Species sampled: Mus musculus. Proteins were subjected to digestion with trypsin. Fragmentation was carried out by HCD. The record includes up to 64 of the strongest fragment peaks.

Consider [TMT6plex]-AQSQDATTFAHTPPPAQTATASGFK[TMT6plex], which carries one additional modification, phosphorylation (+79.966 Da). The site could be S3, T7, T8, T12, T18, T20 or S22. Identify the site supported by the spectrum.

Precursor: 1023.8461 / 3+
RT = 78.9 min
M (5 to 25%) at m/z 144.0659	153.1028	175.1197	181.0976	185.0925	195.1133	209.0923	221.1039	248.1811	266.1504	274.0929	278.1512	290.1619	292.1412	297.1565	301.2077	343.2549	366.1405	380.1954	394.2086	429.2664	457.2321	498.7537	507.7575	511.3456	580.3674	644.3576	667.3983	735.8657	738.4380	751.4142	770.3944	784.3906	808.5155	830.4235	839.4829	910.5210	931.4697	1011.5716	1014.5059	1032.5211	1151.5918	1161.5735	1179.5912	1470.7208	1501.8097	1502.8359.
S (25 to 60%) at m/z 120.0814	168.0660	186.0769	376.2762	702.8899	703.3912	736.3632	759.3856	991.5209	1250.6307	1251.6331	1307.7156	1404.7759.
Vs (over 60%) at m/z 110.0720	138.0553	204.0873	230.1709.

The modification must be on T12, not on T8, to fit b8 at 1032.5211, b9 at 1179.5912 and b10 at 1250.6307. Putting the modification on T12 matches b7 at 931.4697, b8 at 1032.5211 and b10 at 1250.6307; putting it on T7 does not. For y12^2 at 702.8899, y11 at 1307.7156 and y12 at 1404.7759, T12 gives a match and placement on T18 gives none. With the modification at T12, the peptide reads [TMT6plex]-AQSQDATTFAHT[Phospho]PPPAQTATASGFK[TMT6plex].

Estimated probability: 99%
Fragment annotation: imm H at 110.0720, imm F at 120.0814, internal PP at 195.1133, tag ion at 230.1709, internal PPA at 266.1504, internal PAQ at 297.1565, b1 at 301.2077, y1 at 376.2762, internal PPAQ at 394.2086, b2 at 429.2664, y3 at 580.3674, b4 at 644.3576, y4 at 667.3983, y12^2 at 702.8899, y12^2 isotope at 703.3912, b12-H3PO4^2 at 735.8657, b12-H3PO4^2 isotope at 736.3632, y5 at 738.4380, y13^2 at 751.4142, b5 at 759.3856, b13-H3PO4^2 at 784.3906, b6 at 830.4235, y6 at 839.4829, y7 at 910.5210, b7 at 931.4697, y8 at 1011.5716, b8-H2O at 1014.5059, b8 at 1032.5211, a9 at 1151.5918, b9-H2O at 1161.5735, b9 at 1179.5912, b10 at 1250.6307, b10 isotope at 1251.6331, y11 at 1307.7156, y12 at 1404.7759, b12-H3PO4 at 1470.7208